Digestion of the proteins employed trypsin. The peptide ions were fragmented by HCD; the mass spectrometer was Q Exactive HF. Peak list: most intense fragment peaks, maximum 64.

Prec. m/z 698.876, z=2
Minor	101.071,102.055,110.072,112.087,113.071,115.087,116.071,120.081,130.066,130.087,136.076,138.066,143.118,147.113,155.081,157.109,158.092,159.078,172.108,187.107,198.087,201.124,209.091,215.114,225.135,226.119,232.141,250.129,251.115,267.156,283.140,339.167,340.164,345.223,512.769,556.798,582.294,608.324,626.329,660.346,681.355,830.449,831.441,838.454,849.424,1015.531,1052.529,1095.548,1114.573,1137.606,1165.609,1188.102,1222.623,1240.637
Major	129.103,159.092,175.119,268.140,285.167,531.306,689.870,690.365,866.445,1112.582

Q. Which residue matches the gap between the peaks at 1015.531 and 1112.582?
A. Difference 97.051, in line with proline (P) (residue mass 97.053).

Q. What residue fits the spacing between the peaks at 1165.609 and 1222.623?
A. Measured gap 57.014 versus residue mass 57.021: a match to glycine (G).

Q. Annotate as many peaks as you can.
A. 175.119: y1 | 232.141: y2 | 345.223: y3 | 531.306: y4 | 660.346: y5 | 830.449: y7 | 1015.531: y9 | 1112.582: y10 | 556.798: y10++ | 285.167: b2 | 866.445: b8 | 1052.529: b9 | 1165.609: b10 | 1222.623: b11 | 157.109: y1-H2O | 158.092: y1-NH3 | 215.114: y2-NH3 | 1095.548: y10-NH3 | 626.329: y11-NH3++ | 267.156: b2-H2O | 268.140: b2-NH3 | 849.424: b8-NH3 | 101.071: a1 | 838.454: a8 | 689.870: prec-H2O++ | 690.365: prec-NH3++ | 155.081: internal PG | 283.140: internal PGQ | 340.164: internal PGQG | 102.055: E immonium | 112.087: R-NH3 immonium | 159.092: W immonium

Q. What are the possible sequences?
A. QRPGQGLEWIGR
Estimated confidence: 0.99

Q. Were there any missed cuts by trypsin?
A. No missed cleavages.

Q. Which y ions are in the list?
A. y1, y2, y3, y4, y5, y7, y9 and y10.